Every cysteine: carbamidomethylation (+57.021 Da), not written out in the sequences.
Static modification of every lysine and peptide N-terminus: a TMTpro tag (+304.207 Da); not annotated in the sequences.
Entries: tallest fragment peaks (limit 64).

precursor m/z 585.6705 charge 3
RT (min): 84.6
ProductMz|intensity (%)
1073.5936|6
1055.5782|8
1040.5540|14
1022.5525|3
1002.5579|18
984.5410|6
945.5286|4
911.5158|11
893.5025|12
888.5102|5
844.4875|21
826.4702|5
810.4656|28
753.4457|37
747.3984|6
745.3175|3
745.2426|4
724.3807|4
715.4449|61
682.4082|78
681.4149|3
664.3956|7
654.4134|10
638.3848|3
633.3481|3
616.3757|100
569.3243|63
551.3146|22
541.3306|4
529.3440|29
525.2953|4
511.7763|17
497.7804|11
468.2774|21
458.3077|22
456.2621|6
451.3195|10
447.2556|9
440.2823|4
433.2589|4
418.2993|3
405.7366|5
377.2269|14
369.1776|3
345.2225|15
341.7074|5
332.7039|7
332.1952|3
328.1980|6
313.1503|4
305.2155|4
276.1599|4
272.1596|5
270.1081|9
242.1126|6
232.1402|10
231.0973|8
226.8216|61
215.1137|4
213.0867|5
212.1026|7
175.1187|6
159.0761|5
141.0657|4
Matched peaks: {"int. GT-H2O": 141.0657, "int. GT": 159.0761, "y(1)": 175.1187, "int. TE-H2O": 213.0867, "y(2)-NH3": 215.1137, "int. TE": 231.0973, "y(2)": 232.1402, "int. SAL": 272.1596, "cleaved tag": 305.2155, "y(3)-NH3": 328.1980, "y(3)": 345.2225, "a(1)": 440.2823, "y(4)": 458.3077, "b(1)": 468.2774, "y(5)": 529.3440, "a(2)": 541.3306, "b(2)-H2O": 551.3146, "b(2)": 569.3243, "y(6)": 616.3757, "a(3)": 654.4134, "b(3)-H2O": 664.3956, "b(3)": 682.4082, "y(7)": 715.4449, "b(4)": 753.4457, "b(5)": 810.4656, "y(8)-H2O": 826.4702, "y(8)": 844.4875, "b(6)-H2O": 893.5025, "b(6)": 911.5158, "y(9)": 945.5286, "y(10)-H2O": 984.5410, "y(10)": 1002.5579, "b(7)-H2O": 1022.5525, "b(7)": 1040.5540, "y(11)-H2O": 1055.5782, "y(11)": 1073.5936}
Top hit: YTLAGTEVSALLGR
P(correct): 99%
Lower-ranked matches: none
Elemental formula: C72[13C]7H132N18[15N]2O24 | Precursor mass error: -0.1 ppm | Bonds covered: 13 of 13 | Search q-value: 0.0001 | Order taken from the database: none

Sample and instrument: Cleavage enzyme: trypsin. Analysis was carried out on Orbitrap Fusion Lumos.